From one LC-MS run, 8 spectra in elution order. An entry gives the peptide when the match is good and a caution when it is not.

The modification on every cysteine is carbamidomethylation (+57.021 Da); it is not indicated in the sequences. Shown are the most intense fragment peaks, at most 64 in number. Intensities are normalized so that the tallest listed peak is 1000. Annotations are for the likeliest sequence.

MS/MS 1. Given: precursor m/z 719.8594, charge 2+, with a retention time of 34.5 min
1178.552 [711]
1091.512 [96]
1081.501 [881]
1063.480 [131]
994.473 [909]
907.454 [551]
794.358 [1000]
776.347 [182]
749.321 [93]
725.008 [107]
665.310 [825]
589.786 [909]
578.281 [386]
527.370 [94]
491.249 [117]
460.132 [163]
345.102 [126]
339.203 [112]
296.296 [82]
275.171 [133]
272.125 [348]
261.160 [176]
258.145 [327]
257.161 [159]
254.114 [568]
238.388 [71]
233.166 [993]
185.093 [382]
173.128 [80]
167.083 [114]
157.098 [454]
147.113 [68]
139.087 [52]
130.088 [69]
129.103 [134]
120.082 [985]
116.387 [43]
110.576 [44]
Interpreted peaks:
m/z 147.113: y1+ +K
m/z 275.171: y2+ +Q
m/z 491.249: y4+ +SE
m/z 578.281: y5+ +S
m/z 665.310: y6+ +S
m/z 794.358: y7+ +E
m/z 907.454: y8+ +L
m/z 994.473: y9+ +S
m/z 1081.501: y10+ +S
m/z 1178.552: y11+ +P
m/z 589.786: y11++
m/z 261.160: b2+ +LF
m/z 129.103: y1-H2O+
m/z 130.088: y1-NH3+
m/z 257.161: y2-H2O+
m/z 258.145: y2-NH3+
m/z 776.347: y7-H2O+
m/z 1063.480: y10-H2O+
m/z 233.166: a2+
m/z 157.098: int. PS-CO
m/z 167.083: int. PS-H2O
m/z 185.093: int. PS
m/z 254.114: int. PSS-H2O
m/z 272.125: int. PSS
m/z 120.082: F immonium
Best candidate: LFPSSLESSSEQK
Match probability: 99%

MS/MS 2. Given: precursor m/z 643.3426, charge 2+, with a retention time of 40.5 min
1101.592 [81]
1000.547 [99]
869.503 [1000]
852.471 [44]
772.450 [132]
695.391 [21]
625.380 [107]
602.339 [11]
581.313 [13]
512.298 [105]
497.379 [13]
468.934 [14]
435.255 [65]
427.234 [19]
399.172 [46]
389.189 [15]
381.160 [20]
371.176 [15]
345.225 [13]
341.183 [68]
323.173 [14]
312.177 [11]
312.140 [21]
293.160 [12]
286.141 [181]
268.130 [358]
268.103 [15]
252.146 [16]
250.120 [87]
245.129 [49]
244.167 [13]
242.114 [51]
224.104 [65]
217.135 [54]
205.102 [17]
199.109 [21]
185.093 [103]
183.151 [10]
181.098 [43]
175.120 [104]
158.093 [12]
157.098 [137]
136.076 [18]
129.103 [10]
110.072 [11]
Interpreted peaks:
m/z 175.120: y1+ +R
m/z 312.177: y2+ +H
m/z 512.298: y4+ +SL
m/z 625.380: y5+ +L
m/z 772.450: y6+ +F
m/z 869.503: y7+ +P
m/z 435.255: y7++
m/z 1000.547: y8+ +M
m/z 1101.592: y9+ +T
m/z 185.093: b2+ +SP
m/z 286.141: b3+ +T
m/z 158.093: y1-NH3+
m/z 852.471: y7-NH3+
m/z 268.130: b3-H2O+
m/z 399.172: b4-H2O+
m/z 157.098: a2+
m/z 181.098: int. PT-H2O
m/z 199.109: int. PT
m/z 217.135: int. PF-CO
m/z 245.129: int. PF
m/z 695.391: int. PFLSLH
m/z 110.072: H immonium
Best candidate: SPTMPFLSLHR
Match probability: 99%

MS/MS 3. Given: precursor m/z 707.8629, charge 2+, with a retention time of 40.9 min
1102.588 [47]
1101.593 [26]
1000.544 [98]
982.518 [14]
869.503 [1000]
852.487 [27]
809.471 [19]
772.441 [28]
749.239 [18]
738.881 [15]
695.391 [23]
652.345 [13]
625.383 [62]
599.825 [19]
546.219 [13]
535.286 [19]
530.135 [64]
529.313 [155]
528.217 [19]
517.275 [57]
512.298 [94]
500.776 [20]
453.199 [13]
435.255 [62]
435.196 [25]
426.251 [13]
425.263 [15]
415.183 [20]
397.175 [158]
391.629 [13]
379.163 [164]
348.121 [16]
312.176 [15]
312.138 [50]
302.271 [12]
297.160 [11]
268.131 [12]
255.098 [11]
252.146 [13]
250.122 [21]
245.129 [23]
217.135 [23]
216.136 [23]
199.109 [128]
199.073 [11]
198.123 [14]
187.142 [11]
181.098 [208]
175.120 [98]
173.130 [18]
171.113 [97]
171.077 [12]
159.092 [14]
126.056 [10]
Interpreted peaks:
m/z 175.120: y1+ +R
m/z 312.176: y2+ +H
m/z 425.263: y3+ +L
m/z 512.298: y4+ +S
m/z 625.383: y5+ +L
m/z 869.503: y7+ +PF
m/z 435.255: y7++
m/z 1000.544: y8+ +M
m/z 500.776: y8++
m/z 1101.593: y9+ +T
m/z 599.825: y10++ +P
m/z 415.183: b4+
m/z 426.251: y7-H2O++
m/z 199.073: b2-H2O+
m/z 397.175: b4-H2O+
m/z 528.217: b5-H2O+
m/z 171.113: int. PT-CO
m/z 181.098: int. PT-H2O
m/z 199.109: int. PT
m/z 217.135: int. PF-CO
m/z 245.129: int. PF
m/z 695.391: int. PFLSLH
Best candidate: Q(deam)SPTMPFLSLHR
Match probability: 99%

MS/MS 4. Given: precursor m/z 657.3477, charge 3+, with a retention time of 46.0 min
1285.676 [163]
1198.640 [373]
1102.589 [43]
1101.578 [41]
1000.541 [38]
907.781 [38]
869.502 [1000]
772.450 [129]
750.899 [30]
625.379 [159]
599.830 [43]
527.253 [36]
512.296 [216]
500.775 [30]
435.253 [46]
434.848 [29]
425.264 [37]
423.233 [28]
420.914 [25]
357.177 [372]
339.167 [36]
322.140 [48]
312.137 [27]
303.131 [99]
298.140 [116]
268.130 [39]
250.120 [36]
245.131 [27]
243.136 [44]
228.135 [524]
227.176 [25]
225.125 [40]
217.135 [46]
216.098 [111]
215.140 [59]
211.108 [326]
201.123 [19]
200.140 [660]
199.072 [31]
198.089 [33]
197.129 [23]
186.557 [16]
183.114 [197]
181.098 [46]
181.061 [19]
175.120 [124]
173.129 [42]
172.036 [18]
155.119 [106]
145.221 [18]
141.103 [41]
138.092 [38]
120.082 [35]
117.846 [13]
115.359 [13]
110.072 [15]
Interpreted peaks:
m/z 175.120: y1+ +R
m/z 425.264: y3+ +LH
m/z 512.296: y4+ +S
m/z 625.379: y5+ +L
m/z 772.450: y6+ +F
m/z 869.502: y7+ +P
m/z 435.253: y7++
m/z 1000.541: y8+ +M
m/z 500.775: y8++
m/z 1101.578: y9+ +T
m/z 1198.640: y10+ +P
m/z 599.830: y10++
m/z 1285.676: y11+ +S
m/z 228.135: b2+ +NL
m/z 357.177: b3+ +E
m/z 211.108: b2-NH3+
m/z 339.167: b3-H2O+
m/z 200.140: a2+
m/z 173.129: int. IS-CO
m/z 183.114: int. IS-H2O
m/z 198.089: int. SQ-H2O
m/z 201.123: int. IS
m/z 215.140: int. LE-CO
m/z 216.098: int. SQ
m/z 217.135: int. PF-CO
m/z 225.125: int. LE-H2O
m/z 243.136: int. LE
m/z 245.131: int. PF
m/z 303.131: int. SQS
m/z 110.072: H immonium
m/z 120.082: F immonium
m/z 1102.589: y9+ 13C
Best candidate: NLEISQSPTMPFLSLHR
Match probability: 99%

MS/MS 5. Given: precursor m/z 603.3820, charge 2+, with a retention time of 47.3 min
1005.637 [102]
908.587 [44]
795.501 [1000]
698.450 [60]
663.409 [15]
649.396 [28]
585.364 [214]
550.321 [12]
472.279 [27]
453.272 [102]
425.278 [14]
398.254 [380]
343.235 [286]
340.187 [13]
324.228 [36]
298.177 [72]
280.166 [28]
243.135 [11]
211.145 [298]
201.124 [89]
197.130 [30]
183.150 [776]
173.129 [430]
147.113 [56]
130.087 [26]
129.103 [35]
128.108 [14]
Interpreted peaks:
m/z 147.113: y1+ +K
m/z 343.235: y3+ +PV
m/z 472.279: y4+ +E
m/z 585.364: y5+ +L
m/z 698.450: y6+ +I
m/z 795.501: y7+ +P
m/z 398.254: y7++
m/z 908.587: y8+ +L
m/z 1005.637: y9+ +P
m/z 201.124: b2+ +SL
m/z 298.177: b3+ +P
m/z 129.103: y1-H2O+
m/z 130.087: y1-NH3+
m/z 280.166: b3-H2O+
m/z 173.129: a2+
m/z 183.150: int. LP-CO
m/z 197.130: int. PV
m/z 211.145: int. LP
m/z 243.135: int. LE
m/z 324.228: int. LPL
m/z 340.187: int. LEP
m/z 453.272: int. PILE
m/z 649.396: int. PILEPV
m/z 663.409: int. PLPILE
Best candidate: SLPLPILEPVK
Match probability: 99%

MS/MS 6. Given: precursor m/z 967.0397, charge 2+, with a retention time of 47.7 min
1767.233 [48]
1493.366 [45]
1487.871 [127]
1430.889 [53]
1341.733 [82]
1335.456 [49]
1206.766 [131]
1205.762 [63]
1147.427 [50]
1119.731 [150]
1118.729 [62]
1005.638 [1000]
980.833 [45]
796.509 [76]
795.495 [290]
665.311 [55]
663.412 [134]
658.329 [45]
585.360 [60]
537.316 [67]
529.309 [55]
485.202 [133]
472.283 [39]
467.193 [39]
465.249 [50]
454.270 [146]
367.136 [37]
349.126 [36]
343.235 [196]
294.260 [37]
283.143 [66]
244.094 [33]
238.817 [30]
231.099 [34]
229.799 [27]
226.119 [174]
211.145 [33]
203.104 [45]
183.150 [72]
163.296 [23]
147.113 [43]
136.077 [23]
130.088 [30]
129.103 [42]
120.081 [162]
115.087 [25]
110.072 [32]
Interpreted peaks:
m/z 147.113: y1+ +K
m/z 343.235: y3+ +PV
m/z 472.283: y4+ +E
m/z 585.360: y5+ +L
m/z 795.495: y7+ +PI
m/z 1005.638: y9+ +PL
m/z 1118.729: y10+ +L
m/z 1205.762: y11+ +S
m/z 1430.889: y13+ +PQ
m/z 1487.871: y14+ +G
m/z 231.099: b2+ +TE
m/z 129.103: y1-H2O+
m/z 130.088: y1-NH3+
m/z 454.270: y4-H2O+
m/z 485.202: b6-H2O+
m/z 203.104: a2+
m/z 183.150: int. LP-CO
m/z 211.145: int. LP
m/z 226.119: int. PQ
m/z 283.143: int. GPQ
m/z 663.412: int. PLPILE
Best candidate: TEGSAGPQSLPLPILEPVK
Match probability: 99%

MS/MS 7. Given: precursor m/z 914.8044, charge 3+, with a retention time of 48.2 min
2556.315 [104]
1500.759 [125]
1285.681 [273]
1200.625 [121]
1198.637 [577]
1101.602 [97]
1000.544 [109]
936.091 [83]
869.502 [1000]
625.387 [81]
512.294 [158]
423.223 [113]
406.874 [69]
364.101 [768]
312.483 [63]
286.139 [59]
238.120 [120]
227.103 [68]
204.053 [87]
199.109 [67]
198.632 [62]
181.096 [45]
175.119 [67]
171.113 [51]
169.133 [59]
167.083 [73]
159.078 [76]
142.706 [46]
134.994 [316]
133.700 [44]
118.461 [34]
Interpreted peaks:
m/z 175.119: y1+ +R
m/z 512.294: y4+ +SLH
m/z 625.387: y5+ +L
m/z 869.502: y7+ +PF
m/z 1000.544: y8+ +M
m/z 1101.602: y9+ +T
m/z 1198.637: y10+ +P
m/z 1285.681: y11+ +S
m/z 1500.759: y13+ +SQ
m/z 1200.625: y22++
m/z 159.078: b2+ +TG
m/z 171.113: int. PT-CO
m/z 181.096: int. PT-H2O
m/z 199.109: int. PT
m/z 286.139: int. SPT
Best candidate: TGSPASLASN(deam)LEISQSPTMPFLSLHR
Match probability: 75%
Competing matches: TGSPASLASNLEISQSPTMPFLSLHR at M+1, 10%

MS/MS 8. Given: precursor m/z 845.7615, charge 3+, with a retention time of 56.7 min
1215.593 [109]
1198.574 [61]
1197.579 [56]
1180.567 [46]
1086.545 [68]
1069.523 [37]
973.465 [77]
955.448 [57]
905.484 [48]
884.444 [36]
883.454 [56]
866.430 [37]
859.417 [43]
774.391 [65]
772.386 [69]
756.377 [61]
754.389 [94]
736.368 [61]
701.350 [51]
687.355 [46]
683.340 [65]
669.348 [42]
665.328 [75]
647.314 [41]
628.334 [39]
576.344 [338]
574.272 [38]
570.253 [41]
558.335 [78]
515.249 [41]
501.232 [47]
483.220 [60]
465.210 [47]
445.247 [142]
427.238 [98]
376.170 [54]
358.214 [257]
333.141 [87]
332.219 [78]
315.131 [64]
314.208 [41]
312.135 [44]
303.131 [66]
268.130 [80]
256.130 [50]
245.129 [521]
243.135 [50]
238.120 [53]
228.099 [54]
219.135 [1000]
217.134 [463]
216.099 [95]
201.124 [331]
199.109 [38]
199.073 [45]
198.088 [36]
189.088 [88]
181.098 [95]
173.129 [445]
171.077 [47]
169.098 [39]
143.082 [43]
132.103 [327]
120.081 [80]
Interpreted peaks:
m/z 132.103: y1+ +L
m/z 219.135: y2+ +S
m/z 332.219: y3+ +L
m/z 576.344: y5+ +PF
m/z 905.484: y8+ +PTM
m/z 189.088: b2+ +ST
m/z 333.141: b4+ +GS
m/z 501.232: b6+ +PA
m/z 701.350: b8+ +SL
m/z 772.386: b9+ +A
m/z 859.417: b10+ +S
m/z 973.465: b11+ +N
m/z 1086.545: b12+ +L
m/z 1215.593: b13+ +E
m/z 201.124: y2-H2O+
m/z 314.208: y3-H2O+
m/z 558.335: y5-H2O+
m/z 171.077: b2-H2O+
m/z 228.099: b3-H2O+
m/z 315.131: b4-H2O+
m/z 483.220: b6-H2O+
m/z 570.253: b7-H2O+
m/z 683.340: b8-H2O+
m/z 955.448: b11-H2O+
m/z 1069.523: b12-NH3+
m/z 1197.579: b13-H2O+
m/z 1198.574: b13-NH3+
m/z 169.098: int. PA
m/z 181.098: int. PT-H2O
m/z 198.088: int. SQ-H2O
m/z 199.109: int. PT
m/z 216.099: int. SQ
m/z 217.134: int. PF-CO
m/z 238.120: int. SPA-H2O
m/z 243.135: int. LE
m/z 245.129: int. PF
m/z 256.130: int. SPA
m/z 303.131: int. SQS
m/z 358.214: int. PFL
m/z 376.170: int. MPF
m/z 445.247: int. PFLS
m/z 574.272: int. PTMPF
m/z 687.355: int. PTMPFL
m/z 120.081: F immonium
Best candidate: STGSPASLASNLEISQSPTMPFLSL
Match probability: 99%

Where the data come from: Organism of origin: Homo sapiens. Acquired with HCD fragmentation.